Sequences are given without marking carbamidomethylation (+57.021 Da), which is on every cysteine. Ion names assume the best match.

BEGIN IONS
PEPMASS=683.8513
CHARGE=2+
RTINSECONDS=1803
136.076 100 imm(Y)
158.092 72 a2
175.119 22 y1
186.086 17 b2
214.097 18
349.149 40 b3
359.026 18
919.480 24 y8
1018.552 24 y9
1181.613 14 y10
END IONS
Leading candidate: NAYVDEGTTLKR
Posterior probability: 90%
Modified residues: none
Theoretical neutral mass: 1365.6888 Da
Precursor error: -0.6 ppm
Share of listed intensity explained: 90%
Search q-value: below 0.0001
Residues whose order the peaks leave open: N1-A2, D5-K11

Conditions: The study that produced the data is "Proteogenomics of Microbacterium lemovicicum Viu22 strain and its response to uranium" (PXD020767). Sample: Microbacterium sp. LEw-1055. Recorded for this sample: strain: Viu22. Protease: trypsin. Run on Q Exactive HF.